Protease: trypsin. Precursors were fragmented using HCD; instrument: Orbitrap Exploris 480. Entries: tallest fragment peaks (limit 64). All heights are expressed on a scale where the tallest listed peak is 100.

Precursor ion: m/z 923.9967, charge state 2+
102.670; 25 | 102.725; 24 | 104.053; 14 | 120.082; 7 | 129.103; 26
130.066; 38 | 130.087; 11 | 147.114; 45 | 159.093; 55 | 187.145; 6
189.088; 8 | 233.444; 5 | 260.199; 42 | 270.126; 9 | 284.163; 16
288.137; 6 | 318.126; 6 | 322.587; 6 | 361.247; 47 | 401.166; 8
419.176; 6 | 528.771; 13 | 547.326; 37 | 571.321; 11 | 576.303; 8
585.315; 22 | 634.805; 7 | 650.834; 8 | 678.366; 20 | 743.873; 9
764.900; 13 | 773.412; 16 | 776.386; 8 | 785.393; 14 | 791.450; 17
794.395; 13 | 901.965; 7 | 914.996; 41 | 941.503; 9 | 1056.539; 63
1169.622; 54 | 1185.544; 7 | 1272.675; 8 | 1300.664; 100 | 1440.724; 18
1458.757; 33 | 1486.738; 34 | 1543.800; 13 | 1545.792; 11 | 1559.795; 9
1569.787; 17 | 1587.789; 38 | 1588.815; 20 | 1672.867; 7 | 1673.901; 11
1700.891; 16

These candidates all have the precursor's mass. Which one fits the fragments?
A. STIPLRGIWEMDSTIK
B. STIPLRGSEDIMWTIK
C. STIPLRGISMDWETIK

Option: B; peptide: STIPLRGSEDIMWTIK. The counts of b and y ions that match are 11 for A, 20 for B and 11 for C.

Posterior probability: 99%
Annotation: imm. M 104.05, y1-H2O 129.10, y1-NH3 130.09, y1 147.11, imm. W 159.09, b2 189.09, y2 260.20, internal WT-H2O 270.13, b3-H2O 284.16, internal WT 288.14, internal MW 318.13, y3 361.25, internal MWT-H2O 401.17, internal MWT 419.18, b10++ 528.77, y4 547.33, b11-H2O++ 576.30, b11++ 585.32, b12++ 650.83, y5 678.37, b13++ 743.87, y13-NH3++ 764.90, y13++ 773.41, b14-H2O++ 785.39, y6 791.45, b14++ 794.40, precursor-H2O++ 915.00, b9 941.50, b10 1056.54, b11 1169.62, b12 1300.66, b13 1486.74, a14 1559.80, b14-H2O 1569.79, b14 1587.79, b15 1700.89